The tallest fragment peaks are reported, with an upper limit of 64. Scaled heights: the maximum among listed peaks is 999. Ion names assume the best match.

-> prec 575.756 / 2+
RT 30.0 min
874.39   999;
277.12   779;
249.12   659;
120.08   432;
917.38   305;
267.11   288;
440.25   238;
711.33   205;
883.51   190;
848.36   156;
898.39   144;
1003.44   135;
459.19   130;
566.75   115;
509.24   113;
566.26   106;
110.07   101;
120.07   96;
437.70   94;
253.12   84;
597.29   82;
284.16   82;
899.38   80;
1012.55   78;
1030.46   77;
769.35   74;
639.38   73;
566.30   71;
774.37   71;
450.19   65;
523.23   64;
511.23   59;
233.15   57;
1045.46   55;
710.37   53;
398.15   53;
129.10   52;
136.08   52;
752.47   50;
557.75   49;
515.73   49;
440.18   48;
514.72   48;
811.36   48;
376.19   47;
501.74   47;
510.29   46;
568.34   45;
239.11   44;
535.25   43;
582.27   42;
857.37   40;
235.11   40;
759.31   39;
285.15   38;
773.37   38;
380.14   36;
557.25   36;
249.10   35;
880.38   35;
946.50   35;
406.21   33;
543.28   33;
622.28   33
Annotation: 253.12 is y2 +FS | 597.29 is y5 +KES | 711.33 is y6 +N | 874.39 is y7 +Y | 437.70 is y7++ | 1003.44 is y8 +E | 277.12 is b2 +FE | 440.18 is b3 +Y | 811.36 is b6 +NKE | 898.39 is b7 +S | 1045.46 is b8 +F | 523.23 is b8++ | 235.11 is y2-H2O | 857.37 is y7-NH3 | 880.38 is b7-H2O | 514.72 is b8-NH3++ | 249.12 is a2 | 566.75 is parent-H2O++ | 406.21 is internal-YNK | 535.25 is internal-EYNK | 120.08 is F immonium | 136.08 is Y immonium
Match: FEYNKESFS
Est. probability: 99%
Explained intensity: 55%
Cleavages seen: 7 of 8
Residues whose order the peaks leave open: K5-E6

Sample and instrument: Experimental condition: run type: standard. Fragmentation technique: HCD. Sample: chemically synthesised peptides.